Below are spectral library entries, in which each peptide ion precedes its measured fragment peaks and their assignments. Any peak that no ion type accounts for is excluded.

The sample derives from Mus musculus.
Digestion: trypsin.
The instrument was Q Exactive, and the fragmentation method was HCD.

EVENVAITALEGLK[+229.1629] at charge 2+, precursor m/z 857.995
[102.0554 0.19] a1|[157.1335 0.08] int AI-CO|[185.1284 0.06] int AI|[186.1237 0.13] int NV-CO|[201.1234 0.36] a2|
[211.1077 0.33] b2-H2O|[214.1186 0.21] int NV|[226.0823 0.40] int EN-H2O|[229.1183 0.29] b2|[230.1702 0.51] cleaved tag|
[243.1337 0.05] int LE|[244.0927 0.51] int EN|[285.1557 0.11] int NVA|[300.1553 0.07] int LEG|[325.1505 0.21] int VEN-H2O|
[340.1503 0.13] b3-H2O|[343.1610 0.28] int VEN|[358.1603 0.06] b3|[376.2756 1.00] y1|[442.2297 0.06] int VENV|
[454.1936 0.15] b4-H2O|[455.1742 0.09] b4-NH3|[472.2038 0.08] b4|[489.3599 0.26] y2|[528.3348 0.08] y8-H2O 2+|
[546.3813 0.92] y3|[553.2617 0.24] b5-H2O|[571.2733 0.08] b5|[625.2810 0.05] b6-NH3|[657.4126 0.11] y4-H2O|
[675.4238 0.37] y4|[788.5079 0.26] y5|[960.5923 0.32] y7|[1073.6782 0.07] y8|[1144.7145 0.11] y9
Assignment confidence: 99%

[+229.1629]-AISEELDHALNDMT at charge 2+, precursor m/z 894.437
[102.0554 0.02] y1-H2O|[104.0531 0.02] M immonium|[110.0715 1.00] H immonium|[157.1334 0.04] int AL-CO|[181.1082 0.04] int HA-CO|
[185.1283 0.04] int AL|[209.1031 0.10] int HA|[225.0980 0.09] int DH-CO|[228.1340 0.02] int LN|[229.1182 0.02] int LD|
[230.0769 0.03] int ND|[230.1700 0.24] cleaved tag|[253.0928 0.09] int DH|[273.2120 0.09] a1|[301.2070 0.22] b1|
[324.1298 0.04] int DHA|[343.1609 0.06] int LND|[361.1178 0.02] int NDM|[366.1765 0.04] int LDH|[386.2959 0.05] a2|
[414.1986 0.02] int ALND|[414.2909 0.17] b2|[437.2134 0.02] int LDHA|[483.3122 0.01] b3-H2O|[501.3229 0.09] b3|
[553.7870 0.09] b8-H2O 2+|[562.7924 0.45] b8 2+|[589.3054 0.03] b9-H2O 2+|[598.3107 0.14] b9 2+|[602.3705 0.04] a4|
[612.3546 0.02] b4-H2O|[630.3651 0.19] b4|[654.8527 0.02] b10 2+|[731.4122 0.05] a5|[759.4075 0.35] b5|
[769.3859 0.03] b12 2+|[769.8864 0.03] b12 2+ M+1|[844.4997 0.02] a6|[872.4912 0.14] b6|[969.5126 0.04] b7-H2O|
[987.5187 0.86] b7|[1124.5812 0.01] b8
Assignment confidence: 99%

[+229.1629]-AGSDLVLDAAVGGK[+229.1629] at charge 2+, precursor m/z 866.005
[187.0715 0.01] int DA|[229.1179 0.02] int DL|[230.1702 0.80] cleaved tag|[273.2124 0.14] a1|[301.2072 0.19] b1|
[358.2286 0.09] b2|[359.2504 0.01] y1-NH3|[376.2756 0.23] y1|[417.2662 0.06] a3|[433.2975 0.16] y2|
[445.2609 0.09] b3|[490.3188 0.54] y3|[560.2880 1.00] b4|[589.3873 0.21] y4|[645.3764 0.03] a5|
[660.4234 0.13] y5|[673.3715 0.39] b5|[731.4615 0.42] y6|[744.4436 0.08] a6|[772.4402 0.29] b6|
[846.4883 0.14] y7|[856.9940 0.01] prec-H2O 2+|[885.5240 0.08] b7|[959.5730 0.18] y8|[982.5433 0.02] b8-H2O|
[1000.5516 0.35] b8|[1058.6400 0.04] y9|[1071.5879 0.11] b9|[1142.6266 0.11] b10|[1171.7228 0.07] y10|
[1430.8096 0.03] y13
Assignment confidence: 99%

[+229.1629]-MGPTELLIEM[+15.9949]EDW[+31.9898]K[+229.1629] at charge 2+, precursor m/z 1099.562
[230.1705 1.00] cleaved tag|[333.2161 0.15] a1|[361.2109 0.24] b1|[376.2762 0.20] y1|[418.2325 0.16] b2|
[441.2353 0.02] int PTEL|[577.3190 0.16] y2-NH3|[588.3370 0.04] a4|[594.3455 0.33] y2|[616.3311 0.05] b4|
[709.3713 0.07] y3|[717.3799 0.09] a5|[745.3756 0.21] b5|[830.4622 0.05] a6|[838.4156 0.03] y4|
[858.4603 0.18] b6|[921.4508 0.10] y5-CH4SO|[943.5496 0.04] a7|[971.5438 0.17] b7|[1050.4923 0.06] y6-CH4SO|
[1056.6310 0.02] a8|[1067.5630 0.14] prec-CH4SO 2+|[1084.6241 0.05] b8|[1163.5760 0.06] y7-CH4SO|[1213.6671 0.04] b9|
[1276.6660 0.04] y8-CH4SO|[1540.7782 0.02] b12-CH4SO|[1541.7740 0.03] b12-CH4SO M+1
Assignment confidence: 90%

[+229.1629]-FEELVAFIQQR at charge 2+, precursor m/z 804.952
[101.0716 0.06] Q immonium|[112.0874 0.07] R-NH3 immonium|[120.0812 0.34] F immonium|[158.0927 0.13] y1-NH3|[175.1193 0.46] y1|
[230.1705 1.00] cleaved tag|[286.1524 0.09] y2-NH3|[349.2442 0.20] a1|[377.2391 0.23] b1|[414.2098 0.09] y3-NH3|
[478.2870 0.14] a2|[506.2818 0.26] b2|[544.3223 0.05] y4|[607.3285 0.11] a3|[635.3244 0.46] b3|
[691.3875 0.07] y5|[720.4148 0.08] a4|[748.4086 0.47] b4|[762.4282 0.11] y6|[847.4767 0.31] b5|
[861.4933 0.10] y7|[918.5144 0.52] b6|[974.5826 0.14] y8|[1065.5861 0.17] b7|[1103.6213 0.12] y9|
[1232.6683 0.08] y10|[1233.6692 0.09] y10 M+1
Assignment confidence: 99%